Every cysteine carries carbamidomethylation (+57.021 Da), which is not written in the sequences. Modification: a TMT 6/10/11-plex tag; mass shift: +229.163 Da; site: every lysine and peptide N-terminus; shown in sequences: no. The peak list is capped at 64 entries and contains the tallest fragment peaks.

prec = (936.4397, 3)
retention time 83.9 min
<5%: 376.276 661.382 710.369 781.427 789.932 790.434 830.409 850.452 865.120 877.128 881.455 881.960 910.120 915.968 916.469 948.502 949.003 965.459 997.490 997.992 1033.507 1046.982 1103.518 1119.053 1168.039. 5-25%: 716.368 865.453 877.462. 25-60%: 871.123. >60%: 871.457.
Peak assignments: 376.276 [y_1 +K], 781.427 [y_4 +FEE], 710.369 [y_7^2 +NKS[Phospho]], 716.368 [b_4], 850.452 [y_5-98], 661.382 [y_7-98^2], 789.932 [y_9-98^2], 830.409 [y_9-17^2], 915.968 [y_11-98^2], 997.490 [y_12-98^2], 1033.507 [b_7-98], 881.455 [b_11-98^2], 790.434 [y_9-98^2 iso1], 881.960 [b_11-98^2 iso1], 916.469 [y_11-98^2 iso1], 997.992 [y_12-98^2 iso1]
Top hit: EEIDYAT[Phospho]QENKS[Phospho]FEEK
Certainty: good, 90%
Share of listed intensity explained: 18%
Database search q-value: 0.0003
Organism: Plasmodium falciparum

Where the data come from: The sample under study is from Plasmodium falciparum 3D7. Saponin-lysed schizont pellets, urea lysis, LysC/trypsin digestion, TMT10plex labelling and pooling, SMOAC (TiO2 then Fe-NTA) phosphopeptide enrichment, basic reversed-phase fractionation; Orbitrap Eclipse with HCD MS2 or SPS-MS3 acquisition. Protease used: trypsin. The instrument in this experiment was Orbitrap Eclipse; ions were fragmented by CID.